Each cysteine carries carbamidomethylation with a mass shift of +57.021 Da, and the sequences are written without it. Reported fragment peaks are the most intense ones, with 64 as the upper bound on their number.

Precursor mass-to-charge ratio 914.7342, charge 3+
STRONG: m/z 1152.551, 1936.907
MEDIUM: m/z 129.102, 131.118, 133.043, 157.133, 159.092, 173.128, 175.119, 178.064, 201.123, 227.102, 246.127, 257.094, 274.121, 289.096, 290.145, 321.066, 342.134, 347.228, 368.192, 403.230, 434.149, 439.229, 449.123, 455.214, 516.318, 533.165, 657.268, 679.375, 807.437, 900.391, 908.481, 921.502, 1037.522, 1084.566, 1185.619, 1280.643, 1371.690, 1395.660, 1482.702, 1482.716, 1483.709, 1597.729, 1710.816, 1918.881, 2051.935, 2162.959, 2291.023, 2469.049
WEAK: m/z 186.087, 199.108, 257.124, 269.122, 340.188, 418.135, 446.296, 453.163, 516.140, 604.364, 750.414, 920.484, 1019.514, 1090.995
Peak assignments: 1936.907 (y17), 1152.551 (y10), 1037.522 (y9), 908.481 (y8), 1597.729 (y14), 807.437 (y7), 1280.643 (y11), 274.121 (b2), 175.119 (y1), 1710.816 (y15), 227.102 (internal PE), 133.043 (C(cam) immonium), 289.096 (internal CQ), 455.214 (internal DPEL), 2051.935 (y18), 2291.023 (y20-18), 533.165 (internal CQED), 679.375 (y5), 1483.709 (y13 iso1), 1918.881 (y17-18), 321.066 (internal CC), 290.145 (y2), 246.127 (a2), 1482.702 (y13), 2469.049 (y21), 1395.660 (y12), 403.230 (y3), 449.123 (internal CCQ), 657.268 (internal PELDSD), 2162.959 (y19-18), 434.149 (b3), 1019.514 (y9-18), 1090.995 (y19^2), 750.414 (y6), 199.108 (internal PE-28), 340.188 (y5^2), 418.135 (internal CQE)
Proposed peptides:
* LCCQEDPELDSDKDETGAYLIDR (very strong, 99%)
Formula: C112H176N30O46S2; Theoretical neutral mass: 2741.1796 Da; Precursor mass error: +0.4 ppm; Bonds covered: 19 of 22; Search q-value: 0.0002; Measured neutral mass: 2741.181 Da; Order not shown by the fragments: L1-C2, P7-E8, Y19-L20

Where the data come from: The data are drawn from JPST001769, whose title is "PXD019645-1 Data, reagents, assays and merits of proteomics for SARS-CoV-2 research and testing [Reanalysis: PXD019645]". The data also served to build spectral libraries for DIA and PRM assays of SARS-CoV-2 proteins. Proteolysis was carried out with trypsin. Analysis was carried out on Orbitrap Fusion Lumos.